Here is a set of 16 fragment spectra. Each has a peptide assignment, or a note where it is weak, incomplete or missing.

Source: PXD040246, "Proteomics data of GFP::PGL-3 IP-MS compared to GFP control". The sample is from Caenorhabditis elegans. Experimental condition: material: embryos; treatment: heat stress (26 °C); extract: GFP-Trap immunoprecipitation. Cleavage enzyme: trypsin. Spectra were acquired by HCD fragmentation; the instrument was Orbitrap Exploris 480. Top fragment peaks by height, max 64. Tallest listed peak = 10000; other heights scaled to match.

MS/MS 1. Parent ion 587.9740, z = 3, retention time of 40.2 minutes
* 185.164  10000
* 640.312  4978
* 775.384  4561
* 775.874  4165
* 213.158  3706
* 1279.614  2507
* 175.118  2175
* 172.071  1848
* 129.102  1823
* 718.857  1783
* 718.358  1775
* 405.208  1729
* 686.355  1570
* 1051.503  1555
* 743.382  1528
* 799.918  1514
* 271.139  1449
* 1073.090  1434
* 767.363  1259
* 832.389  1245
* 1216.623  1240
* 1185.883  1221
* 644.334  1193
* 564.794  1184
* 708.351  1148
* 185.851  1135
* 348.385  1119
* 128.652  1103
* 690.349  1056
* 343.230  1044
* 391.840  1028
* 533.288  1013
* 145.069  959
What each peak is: y1 (175.118), y3 (405.208), y8 (1051.503), y10 (1279.614), y10++ (640.312), y12++ (718.358), y13++ (775.384), b2 (213.158), y12-CH4SO++ (686.355), y13-CH4SO++ (743.382), a2 (185.164), NG internal (172.071), NGV internal (271.139), LKT internal (343.230), y12++ 13C (718.857)
Top hit: VLNGVDLEM(ox)ELKTER
Confidence in the match: 90%
Order not shown by the fragments: V1-L2, G4-V5, D6-L7, E8-K12, T13-E14

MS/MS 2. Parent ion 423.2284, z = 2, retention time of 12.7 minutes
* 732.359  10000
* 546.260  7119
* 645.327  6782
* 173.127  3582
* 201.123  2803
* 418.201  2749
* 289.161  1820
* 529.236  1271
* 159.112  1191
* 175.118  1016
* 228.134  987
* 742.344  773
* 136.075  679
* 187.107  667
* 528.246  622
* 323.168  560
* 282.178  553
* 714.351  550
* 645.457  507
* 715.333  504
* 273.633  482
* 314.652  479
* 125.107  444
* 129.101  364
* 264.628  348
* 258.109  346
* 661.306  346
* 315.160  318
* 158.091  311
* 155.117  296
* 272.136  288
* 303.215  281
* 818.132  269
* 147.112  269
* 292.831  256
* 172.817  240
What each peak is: y1 (175.118), y2 (289.161), y3 (418.201), y4 (546.260), y4++ (273.633), y5 (645.327), y5++ (323.168), y6 (732.359), b2 (201.123), y1-NH3 (158.091), y2-NH3 (272.136), y4-H2O (528.246), y4-NH3 (529.236), y4-H2O++ (264.628), y5-NH3++ (314.652), y6-H2O (714.351), y6-NH3 (715.333), b3-H2O (282.178), a2 (173.127), SV-CO internal (159.112), SV internal (187.107), VQ internal (228.134), QE internal (258.109)
Top hit: LSVQENR
Confidence in the match: 98%
Order not shown by the fragments: none

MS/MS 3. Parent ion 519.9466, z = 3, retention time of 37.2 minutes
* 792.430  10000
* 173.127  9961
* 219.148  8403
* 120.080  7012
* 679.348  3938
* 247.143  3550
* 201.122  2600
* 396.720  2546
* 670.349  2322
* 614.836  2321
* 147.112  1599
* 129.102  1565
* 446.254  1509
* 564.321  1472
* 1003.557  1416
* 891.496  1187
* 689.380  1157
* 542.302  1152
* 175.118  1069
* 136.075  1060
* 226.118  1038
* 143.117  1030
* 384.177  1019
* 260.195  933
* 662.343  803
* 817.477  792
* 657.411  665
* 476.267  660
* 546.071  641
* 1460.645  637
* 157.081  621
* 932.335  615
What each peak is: y1 (147.112), y2 (260.195), y4 (476.267), y7 (689.380), y8 (817.477), y9 (1003.557), y11++ (614.836), y12++ (679.348), b2 (201.122), y1-H2O (129.102), y12-H2O++ (670.349), a2 (173.127)
Top hit: SLEPQWKAAASELK
Confidence in the match: 99%
Order not shown by the fragments: S1-L2, P4-Q5, S11-E12

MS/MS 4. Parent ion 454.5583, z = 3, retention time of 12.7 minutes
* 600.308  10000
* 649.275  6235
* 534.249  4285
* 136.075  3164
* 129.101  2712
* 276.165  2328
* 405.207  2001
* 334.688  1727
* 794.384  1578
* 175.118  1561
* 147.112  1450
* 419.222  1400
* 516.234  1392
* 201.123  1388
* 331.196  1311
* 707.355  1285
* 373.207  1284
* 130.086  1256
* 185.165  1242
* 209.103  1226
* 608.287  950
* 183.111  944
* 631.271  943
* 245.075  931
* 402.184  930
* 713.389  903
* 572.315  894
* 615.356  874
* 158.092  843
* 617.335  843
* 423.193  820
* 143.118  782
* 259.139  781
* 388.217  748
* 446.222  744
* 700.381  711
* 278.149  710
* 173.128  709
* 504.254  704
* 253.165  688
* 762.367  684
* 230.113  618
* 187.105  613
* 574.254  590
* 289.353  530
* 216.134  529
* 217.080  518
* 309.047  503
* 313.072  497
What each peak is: y1 (175.118), y2 (276.165), y3 (405.207), y4 (534.249), y5 (649.275), y6 (762.367), b5 (600.308), b6 (713.389), y1-NH3 (158.092), y2-NH3 (259.139), y4-H2O (516.234), y5-H2O (631.271), b2-NH3 (253.165), a5 (572.315), ES internal (217.080), DE internal (245.075)
Top hit: IRESNIDEETR
Confidence in the match: 95%
Order not shown by the fragments: I1-N5

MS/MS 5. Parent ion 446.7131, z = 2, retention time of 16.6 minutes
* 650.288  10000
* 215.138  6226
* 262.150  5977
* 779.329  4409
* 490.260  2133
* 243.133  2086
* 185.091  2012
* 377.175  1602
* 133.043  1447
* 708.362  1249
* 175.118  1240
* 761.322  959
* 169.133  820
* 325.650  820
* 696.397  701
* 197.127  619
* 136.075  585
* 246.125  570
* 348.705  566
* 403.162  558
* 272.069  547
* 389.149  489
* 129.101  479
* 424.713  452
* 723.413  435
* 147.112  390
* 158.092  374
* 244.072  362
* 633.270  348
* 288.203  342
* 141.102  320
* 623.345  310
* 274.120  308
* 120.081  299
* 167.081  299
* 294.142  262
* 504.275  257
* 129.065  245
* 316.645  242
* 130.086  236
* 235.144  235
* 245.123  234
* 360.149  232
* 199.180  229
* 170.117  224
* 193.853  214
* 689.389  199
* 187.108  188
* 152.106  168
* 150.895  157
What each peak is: y1 (147.112), y2 (294.142), y4 (490.260), y5 (650.288), y5++ (325.650), y6 (779.329), b2 (243.133), b3 (403.162), y1-H2O (129.101), y1-NH3 (130.086), y5-NH3 (633.270), y6-H2O (761.322), a2 (215.138), VP internal (197.127), immonium C(cam) (133.043)
Top hit: LEC(cam)VPM(ox)K
Confidence in the match: 50%

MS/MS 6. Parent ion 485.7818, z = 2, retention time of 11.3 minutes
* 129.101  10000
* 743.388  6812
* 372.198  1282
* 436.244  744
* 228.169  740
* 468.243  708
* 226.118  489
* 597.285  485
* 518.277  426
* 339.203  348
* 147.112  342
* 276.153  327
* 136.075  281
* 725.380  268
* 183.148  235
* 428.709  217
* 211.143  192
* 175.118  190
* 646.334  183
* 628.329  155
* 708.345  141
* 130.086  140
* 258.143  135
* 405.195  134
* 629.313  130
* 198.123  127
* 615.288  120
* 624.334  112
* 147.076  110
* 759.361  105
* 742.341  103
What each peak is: none
Top hit: unassigned

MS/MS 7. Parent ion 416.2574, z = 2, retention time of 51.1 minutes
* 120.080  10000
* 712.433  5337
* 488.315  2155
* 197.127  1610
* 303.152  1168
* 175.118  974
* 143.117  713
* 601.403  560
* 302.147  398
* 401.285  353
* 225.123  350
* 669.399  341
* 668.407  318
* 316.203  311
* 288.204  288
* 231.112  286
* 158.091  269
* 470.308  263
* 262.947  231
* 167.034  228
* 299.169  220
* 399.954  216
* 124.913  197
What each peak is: y1 (175.118), y2 (288.204), y4 (488.315), y5 (601.403), b2 (231.112), y1-NH3 (158.091), y4-H2O (470.308), a3 (316.203)
Top hit: MVLISLR
Confidence in the match: 75%

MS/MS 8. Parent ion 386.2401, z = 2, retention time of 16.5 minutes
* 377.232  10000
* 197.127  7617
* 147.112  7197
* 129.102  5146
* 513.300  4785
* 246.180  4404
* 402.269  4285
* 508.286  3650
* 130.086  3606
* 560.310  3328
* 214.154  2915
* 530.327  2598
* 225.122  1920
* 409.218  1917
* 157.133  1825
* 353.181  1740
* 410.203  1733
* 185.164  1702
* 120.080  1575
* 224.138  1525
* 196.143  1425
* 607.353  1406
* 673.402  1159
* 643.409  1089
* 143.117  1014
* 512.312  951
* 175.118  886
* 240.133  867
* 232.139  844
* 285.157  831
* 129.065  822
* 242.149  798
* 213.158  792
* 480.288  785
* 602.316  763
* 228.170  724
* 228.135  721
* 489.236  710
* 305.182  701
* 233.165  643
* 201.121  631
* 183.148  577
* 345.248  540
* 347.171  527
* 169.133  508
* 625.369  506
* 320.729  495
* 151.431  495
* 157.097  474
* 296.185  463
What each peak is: y1 (147.112), y2 (246.180), y3 (345.248), y4 (402.269), y5 (530.327), y6 (643.409), b2 (242.149), b6 (625.369), y1-H2O (129.102), y1-NH3 (130.086), y2-H2O (228.170), y5-NH3 (513.300), b2-H2O (224.138), b2-NH3 (225.122), b3-NH3 (353.181), b4-H2O (409.218), b4-NH3 (410.203), b5-H2O (508.286), b6-H2O (607.353), a2 (214.154), precursor-H2O++ (377.232), GV internal (157.097), QGV internal (285.157)
Top hit: QLQGVVK
Confidence in the match: 98%
Order not shown by the fragments: none

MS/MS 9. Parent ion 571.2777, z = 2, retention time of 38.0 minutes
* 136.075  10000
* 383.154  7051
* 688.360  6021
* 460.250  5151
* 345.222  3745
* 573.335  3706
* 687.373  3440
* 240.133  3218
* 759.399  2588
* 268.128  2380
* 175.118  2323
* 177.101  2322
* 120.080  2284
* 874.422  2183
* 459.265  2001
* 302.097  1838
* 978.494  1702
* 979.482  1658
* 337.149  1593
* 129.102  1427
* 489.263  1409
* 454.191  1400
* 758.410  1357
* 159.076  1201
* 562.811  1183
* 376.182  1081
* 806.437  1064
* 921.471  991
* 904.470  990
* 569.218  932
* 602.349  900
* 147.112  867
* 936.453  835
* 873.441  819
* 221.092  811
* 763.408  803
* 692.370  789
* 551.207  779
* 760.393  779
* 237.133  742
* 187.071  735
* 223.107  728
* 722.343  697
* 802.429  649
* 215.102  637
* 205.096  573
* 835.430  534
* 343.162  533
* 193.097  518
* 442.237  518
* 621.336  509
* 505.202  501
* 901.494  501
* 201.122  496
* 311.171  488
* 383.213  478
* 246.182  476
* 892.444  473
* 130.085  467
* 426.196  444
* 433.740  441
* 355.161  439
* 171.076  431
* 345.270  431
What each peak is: y1 (147.112), y3 (376.182), y4 (489.263), y5 (602.349), y7 (806.437), y8 (921.471), y9 (978.494), b2 (221.092), y1-H2O (129.102), y1-NH3 (130.085), a2 (193.097), LND internal (343.162), immonium F (120.080), immonium Y (136.075)
Top hit: YGDGFILNDK
Confidence in the match: 95%
Order not shown by the fragments: G4-F5, N8-D9

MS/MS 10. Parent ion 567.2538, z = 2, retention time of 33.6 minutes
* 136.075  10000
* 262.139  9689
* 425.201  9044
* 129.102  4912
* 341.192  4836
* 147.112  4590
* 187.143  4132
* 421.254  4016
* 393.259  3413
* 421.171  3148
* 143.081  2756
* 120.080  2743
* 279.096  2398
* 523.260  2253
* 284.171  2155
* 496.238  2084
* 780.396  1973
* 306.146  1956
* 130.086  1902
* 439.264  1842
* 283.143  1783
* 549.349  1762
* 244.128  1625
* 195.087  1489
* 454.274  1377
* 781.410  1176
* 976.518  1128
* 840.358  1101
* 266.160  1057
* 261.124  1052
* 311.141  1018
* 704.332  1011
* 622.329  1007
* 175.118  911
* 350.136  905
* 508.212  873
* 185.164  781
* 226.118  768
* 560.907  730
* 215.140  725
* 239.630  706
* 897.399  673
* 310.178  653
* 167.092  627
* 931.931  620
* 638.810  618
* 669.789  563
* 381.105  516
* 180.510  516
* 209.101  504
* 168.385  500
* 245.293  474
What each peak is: none
Top hit: none found

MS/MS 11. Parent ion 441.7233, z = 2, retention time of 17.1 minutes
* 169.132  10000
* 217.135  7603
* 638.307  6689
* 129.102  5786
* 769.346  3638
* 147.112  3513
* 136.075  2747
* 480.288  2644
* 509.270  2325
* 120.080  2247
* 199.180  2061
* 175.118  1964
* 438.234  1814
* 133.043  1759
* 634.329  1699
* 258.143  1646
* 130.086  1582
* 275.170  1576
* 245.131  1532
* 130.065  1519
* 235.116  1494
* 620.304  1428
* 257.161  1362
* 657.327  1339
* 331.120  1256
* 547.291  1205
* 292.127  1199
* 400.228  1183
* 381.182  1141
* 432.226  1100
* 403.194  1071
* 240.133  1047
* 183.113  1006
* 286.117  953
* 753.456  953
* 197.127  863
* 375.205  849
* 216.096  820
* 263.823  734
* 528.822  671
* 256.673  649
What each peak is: y1 (147.112), y2 (275.170), y3 (438.234), y4 (509.270), y5 (638.307), y6 (769.346), b2 (245.131), y1-H2O (129.102), y1-NH3 (130.086), y2-H2O (257.161), y2-NH3 (258.143), y5-H2O (620.304), a2 (217.135), YQ internal (292.127), immonium Y (136.075)
Top hit: LMEAYQK
Confidence in the match: 98%
Order not shown by the fragments: none

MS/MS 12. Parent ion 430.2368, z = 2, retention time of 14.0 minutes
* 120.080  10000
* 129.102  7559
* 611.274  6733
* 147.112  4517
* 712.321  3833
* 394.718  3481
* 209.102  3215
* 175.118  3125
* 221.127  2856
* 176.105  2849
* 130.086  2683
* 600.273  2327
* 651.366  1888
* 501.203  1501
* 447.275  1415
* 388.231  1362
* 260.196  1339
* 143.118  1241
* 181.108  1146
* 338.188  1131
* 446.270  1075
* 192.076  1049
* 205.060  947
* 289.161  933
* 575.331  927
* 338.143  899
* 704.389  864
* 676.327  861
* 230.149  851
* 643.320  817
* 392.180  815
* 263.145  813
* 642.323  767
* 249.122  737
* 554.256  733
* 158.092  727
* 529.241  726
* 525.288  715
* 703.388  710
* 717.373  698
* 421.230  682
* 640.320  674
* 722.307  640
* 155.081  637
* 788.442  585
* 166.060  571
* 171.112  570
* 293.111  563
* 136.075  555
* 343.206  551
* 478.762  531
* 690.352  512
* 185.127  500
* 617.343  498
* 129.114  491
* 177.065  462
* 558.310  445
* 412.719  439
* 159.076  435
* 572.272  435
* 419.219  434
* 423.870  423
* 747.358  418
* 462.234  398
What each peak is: y1 (147.112), y2 (260.196), y5 (651.366), y6++ (394.718), b2 (209.102), b3 (338.143), b4 (501.203), b5 (600.273), y1-H2O (129.102), y1-NH3 (130.086), a2 (181.108), precursor-H2O++ (421.230), EYV internal (392.180), HEYV internal (529.241), immonium Y (136.075)
Top hit: AHEYVIK
Confidence in the match: 90%
Order not shown by the fragments: none

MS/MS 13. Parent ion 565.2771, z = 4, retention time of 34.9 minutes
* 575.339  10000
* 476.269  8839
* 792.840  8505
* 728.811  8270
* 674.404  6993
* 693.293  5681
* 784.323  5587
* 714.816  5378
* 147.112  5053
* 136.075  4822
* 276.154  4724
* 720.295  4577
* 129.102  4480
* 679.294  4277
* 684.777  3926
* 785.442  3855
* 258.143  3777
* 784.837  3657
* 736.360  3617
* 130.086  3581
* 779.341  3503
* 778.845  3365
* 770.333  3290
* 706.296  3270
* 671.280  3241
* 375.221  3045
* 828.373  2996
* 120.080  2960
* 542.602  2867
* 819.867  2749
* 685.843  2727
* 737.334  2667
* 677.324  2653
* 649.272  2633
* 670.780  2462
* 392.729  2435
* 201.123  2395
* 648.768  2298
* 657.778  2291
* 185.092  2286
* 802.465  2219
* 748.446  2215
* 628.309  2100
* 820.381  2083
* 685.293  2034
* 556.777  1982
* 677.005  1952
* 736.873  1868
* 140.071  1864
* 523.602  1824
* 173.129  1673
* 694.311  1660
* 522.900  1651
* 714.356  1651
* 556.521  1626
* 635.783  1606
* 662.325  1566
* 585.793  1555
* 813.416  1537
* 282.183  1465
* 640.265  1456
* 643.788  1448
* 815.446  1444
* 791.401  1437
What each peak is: none
Top hit: no peptide assigned

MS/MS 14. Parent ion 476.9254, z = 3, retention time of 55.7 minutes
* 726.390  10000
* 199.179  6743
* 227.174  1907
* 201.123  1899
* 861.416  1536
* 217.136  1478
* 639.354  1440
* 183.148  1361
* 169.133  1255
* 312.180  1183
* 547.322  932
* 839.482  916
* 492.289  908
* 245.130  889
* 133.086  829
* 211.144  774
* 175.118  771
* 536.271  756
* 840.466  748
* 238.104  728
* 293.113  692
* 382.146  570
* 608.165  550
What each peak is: none
Top hit: no confident match

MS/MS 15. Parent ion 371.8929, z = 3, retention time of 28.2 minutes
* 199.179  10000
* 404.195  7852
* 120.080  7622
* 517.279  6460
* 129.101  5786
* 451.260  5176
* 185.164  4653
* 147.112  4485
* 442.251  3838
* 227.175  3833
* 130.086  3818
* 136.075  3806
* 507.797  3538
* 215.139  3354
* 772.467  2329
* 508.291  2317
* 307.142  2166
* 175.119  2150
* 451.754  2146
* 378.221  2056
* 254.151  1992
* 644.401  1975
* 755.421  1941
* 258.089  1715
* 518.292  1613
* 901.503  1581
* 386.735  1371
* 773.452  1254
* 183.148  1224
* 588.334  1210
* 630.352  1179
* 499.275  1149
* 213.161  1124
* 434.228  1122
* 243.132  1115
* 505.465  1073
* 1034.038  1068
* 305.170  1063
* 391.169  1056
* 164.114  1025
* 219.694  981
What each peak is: y1 (147.112), y5 (644.401), y6 (772.467), y6++ (386.735), y7 (901.503), y7++ (451.260), y8++ (507.797), b2 (213.161), y1-H2O (129.101), y1-NH3 (130.086), y6-NH3++ (378.221), y7-H2O++ (442.251), a2 (185.164)
Top hit: VLEQIRLDK
Confidence in the match: 95%
Order not shown by the fragments: I5-D8

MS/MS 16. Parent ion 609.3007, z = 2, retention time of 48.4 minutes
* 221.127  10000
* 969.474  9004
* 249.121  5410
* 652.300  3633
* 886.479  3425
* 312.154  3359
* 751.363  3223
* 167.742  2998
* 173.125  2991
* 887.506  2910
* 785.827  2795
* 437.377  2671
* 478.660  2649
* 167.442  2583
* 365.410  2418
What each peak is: y5 (652.300), y6 (751.363), y8 (969.474), b2 (249.121), a2 (221.127)
Top hit: TFAFVEFSNR
Confidence in the match: 80%